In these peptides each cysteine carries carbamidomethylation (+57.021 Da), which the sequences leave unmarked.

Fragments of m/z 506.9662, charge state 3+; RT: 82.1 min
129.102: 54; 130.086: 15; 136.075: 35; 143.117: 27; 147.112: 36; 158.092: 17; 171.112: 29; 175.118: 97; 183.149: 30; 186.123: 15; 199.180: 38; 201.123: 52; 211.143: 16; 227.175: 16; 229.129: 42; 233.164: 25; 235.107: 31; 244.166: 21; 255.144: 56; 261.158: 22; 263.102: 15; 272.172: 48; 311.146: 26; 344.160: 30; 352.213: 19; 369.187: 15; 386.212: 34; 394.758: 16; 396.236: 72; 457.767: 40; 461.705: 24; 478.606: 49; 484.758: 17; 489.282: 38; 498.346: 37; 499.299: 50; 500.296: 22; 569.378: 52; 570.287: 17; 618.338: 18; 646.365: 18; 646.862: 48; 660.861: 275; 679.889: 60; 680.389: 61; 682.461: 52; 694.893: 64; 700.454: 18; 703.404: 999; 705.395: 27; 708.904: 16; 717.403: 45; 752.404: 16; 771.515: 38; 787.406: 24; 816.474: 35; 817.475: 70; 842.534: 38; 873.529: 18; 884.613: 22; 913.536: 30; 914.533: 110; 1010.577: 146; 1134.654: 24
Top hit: ILS[-18.0106]GRPPLGFLNPR
Estimated probability: 85%
Chemical formula: C71H115N21O16; Calculated monoisotopic mass: 1517.8831 Da; Mass error: -4.1 ppm; Intensity explained: 54%; Bond coverage: 9 of 13; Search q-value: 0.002; Protein's organism: Homo sapiens; Measured neutral mass: 1517.877 Da; Residues the ladder does not order: S3-R5, L8-G9
Ion assignments: y1 175.118, y2 272.172, y3 386.212, y4 499.299, y5 646.365, y7 816.474, y9 1010.577, y12(2+) 646.862, y13(2+) 703.404, b2 227.175, b7(2+) 352.213, b9 873.529, y1-NH3 158.092, y2-NH3 255.144, y3-NH3 369.187, y13-NH3(2+) 694.893, a2 199.180, internal-LG-CO 143.117, internal-LG 171.112, internal-PL-CO 183.149, internal-PL 211.143, internal-FL-CO 233.164, internal-FL 261.158, internal-LS[-18.0106]GR 396.236

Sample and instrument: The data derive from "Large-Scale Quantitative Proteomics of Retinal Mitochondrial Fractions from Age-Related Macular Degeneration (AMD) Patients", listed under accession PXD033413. Sample origin: Homo sapiens. Recorded for this sample: material: retinal pigment epithelium, organelle-enriched fraction; clinical group: early AMD (Minnesota Grading System stage 2). Digest: trypsin. Measured on Orbitrap Fusion Lumos.